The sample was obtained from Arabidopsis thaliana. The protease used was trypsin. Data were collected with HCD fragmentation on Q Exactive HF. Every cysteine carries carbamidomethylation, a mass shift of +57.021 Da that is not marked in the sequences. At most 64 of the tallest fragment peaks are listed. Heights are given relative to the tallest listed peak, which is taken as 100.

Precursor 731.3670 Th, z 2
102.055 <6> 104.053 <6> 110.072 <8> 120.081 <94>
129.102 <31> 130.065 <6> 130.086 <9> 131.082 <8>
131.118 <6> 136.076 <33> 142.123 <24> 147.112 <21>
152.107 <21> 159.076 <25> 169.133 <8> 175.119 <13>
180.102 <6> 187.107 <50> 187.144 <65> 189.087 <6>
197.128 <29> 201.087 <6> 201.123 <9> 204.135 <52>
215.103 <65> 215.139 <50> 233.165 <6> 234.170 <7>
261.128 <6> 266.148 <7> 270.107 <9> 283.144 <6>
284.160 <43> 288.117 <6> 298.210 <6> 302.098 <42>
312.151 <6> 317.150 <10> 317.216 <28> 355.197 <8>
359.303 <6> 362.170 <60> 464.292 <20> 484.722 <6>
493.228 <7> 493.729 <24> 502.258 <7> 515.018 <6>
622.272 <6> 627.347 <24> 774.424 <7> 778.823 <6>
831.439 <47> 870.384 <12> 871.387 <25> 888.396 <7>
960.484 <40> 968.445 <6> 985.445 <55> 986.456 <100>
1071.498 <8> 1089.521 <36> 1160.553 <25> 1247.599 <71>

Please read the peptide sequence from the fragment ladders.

Precursor: m/z 731.3670; charge: 2+; neutral mass: 1460.719 Da.

y ions: C-terminus first, starting mass water plus a proton (19.018):
y1 147.112: +128.094 = K
y2 204.135: +57.023 = G
y3 317.216: +113.081 = L/I
y4 464.292: +147.076 = F
y5 627.347: +163.055 = Y
y6 774.424: +147.077 = F
y7 831.439: +57.015 = G
y8 960.484: +129.045 = E
y9 1089.521: +129.037 = E
y10 1160.553: +71.032 = A
y11 1247.599: +87.046 = S
Last y ion to MH+: 214.13 = a gap, perhaps L/I + T

b series, N-terminal end first, starting from the mass of a proton (1.007):
b2 215.139: +214.132 = a gap, perhaps L/I + T
b 502.258: +287.119 = a gap, perhaps T + W

Putting the steps together: [gap 214.132]SAEEGFYFLGK. This is not a full sequence. Each L may be isoleucine.

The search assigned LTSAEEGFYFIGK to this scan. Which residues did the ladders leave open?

214.132 = LT (calculated 214.132)
Its calculated mass is 1460.719 Da, and the precursor gives 1460.719.

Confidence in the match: 99%
Assigned peaks: 102.055 E immonium | 120.081 F immonium | 129.102 y1-18 | 130.086 y1-17 | 131.082 internal SA-28 | 136.076 Y immonium | 147.112 y1 | 159.076 internal SA | 187.107 y2-17 | 187.144 a2 | 189.087 internal TS | 197.128 b2-18 | 201.087 internal AE | 204.135 y2 | 215.139 b2 | 270.107 internal SAE-18 | 284.160 b3-18 | 288.117 internal SAE | 317.216 y3 | 355.197 b4-18 | 464.292 y4 | 502.258 b5 | 627.347 y5 | 774.424 y6 | 831.439 y7 | 960.484 y8 | 1071.498 y9-18 | 1089.521 y9 | 1160.553 y10 | 1247.599 y11